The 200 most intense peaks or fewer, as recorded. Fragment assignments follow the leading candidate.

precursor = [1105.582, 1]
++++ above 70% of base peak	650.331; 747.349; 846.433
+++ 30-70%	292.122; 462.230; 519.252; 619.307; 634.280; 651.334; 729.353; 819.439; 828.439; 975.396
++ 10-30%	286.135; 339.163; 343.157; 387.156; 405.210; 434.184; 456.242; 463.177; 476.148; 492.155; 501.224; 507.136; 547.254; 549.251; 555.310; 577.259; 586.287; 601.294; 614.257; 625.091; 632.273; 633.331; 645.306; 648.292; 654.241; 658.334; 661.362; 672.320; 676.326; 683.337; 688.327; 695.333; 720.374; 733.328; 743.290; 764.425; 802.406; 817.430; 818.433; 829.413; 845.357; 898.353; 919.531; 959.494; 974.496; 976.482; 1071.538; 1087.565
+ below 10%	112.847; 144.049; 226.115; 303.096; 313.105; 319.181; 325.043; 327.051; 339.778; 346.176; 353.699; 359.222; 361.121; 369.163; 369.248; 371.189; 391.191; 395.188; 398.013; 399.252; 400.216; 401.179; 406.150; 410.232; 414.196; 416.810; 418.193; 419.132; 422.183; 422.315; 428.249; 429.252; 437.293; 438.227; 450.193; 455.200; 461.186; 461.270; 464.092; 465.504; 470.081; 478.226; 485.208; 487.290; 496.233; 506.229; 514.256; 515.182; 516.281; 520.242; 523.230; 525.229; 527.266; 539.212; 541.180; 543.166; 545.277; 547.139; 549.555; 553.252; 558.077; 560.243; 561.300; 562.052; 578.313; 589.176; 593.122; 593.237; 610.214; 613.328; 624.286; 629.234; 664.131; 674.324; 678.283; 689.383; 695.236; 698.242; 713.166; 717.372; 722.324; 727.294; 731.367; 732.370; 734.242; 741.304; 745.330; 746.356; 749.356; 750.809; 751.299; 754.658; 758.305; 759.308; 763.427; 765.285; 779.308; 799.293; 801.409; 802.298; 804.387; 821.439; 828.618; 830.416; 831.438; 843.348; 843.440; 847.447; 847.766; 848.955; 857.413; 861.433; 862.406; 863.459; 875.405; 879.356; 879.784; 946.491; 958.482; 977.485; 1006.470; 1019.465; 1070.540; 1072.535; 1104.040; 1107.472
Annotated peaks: y3 +VQL = 359.22, y4 +Q = 487.29, y5 +Y = 650.33, y6 +I = 763.43, y8 +VG = 919.53, b3 +GEV = 286.14, b4 +G = 343.16, b5 +I = 456.24, b6 +Y = 619.31, b7 +Q = 747.35, b8 +V = 846.43, b9 +Q = 974.50, y5-17 = 633.33, b5-18 = 438.23, b6-18 = 601.29, b7-18 = 729.35, b8-18 = 828.44, b8-17 = 829.41, a5 = 428.25, a8 = 818.43, a9 = 946.49, precursor-18 = 1087.57, internal YQV = 391.19, internal IYQ = 405.21, internal GIYQ = 462.23, internal YQVQ = 519.25, y5+i = 651.33, b8-17+i = 830.42, b8+i = 847.45
Peptide call: GEVGIYQVQL
Confidence: secure, 99%
Modified residues: none
Theoretical neutral mass: 1104.5815 Da
Share of listed intensity explained: 35%
Backbone bonds with an ion: 8 of 9
Protein match: Integrin beta-4 (ITGB4, P16144)
Residues: 403-412
Organism: Homo sapiens
Residues whose order the peaks leave open: G1-E2

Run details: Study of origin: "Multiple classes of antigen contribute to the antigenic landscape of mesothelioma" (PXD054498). Species: Homo sapiens. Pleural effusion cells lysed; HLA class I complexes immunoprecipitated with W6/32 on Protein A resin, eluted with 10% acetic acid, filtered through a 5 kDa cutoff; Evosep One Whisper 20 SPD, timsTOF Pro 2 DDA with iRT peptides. Sample details: material: pleural effusion cells; clinical group: epithelioid malignant pleural mesothelioma; extract: HLA class I peptides (W6/32 immunoprecipitation). The peptides went into the measurement without being digested by a protease. The instrument in this experiment was Bruker Daltonics timsTOF series.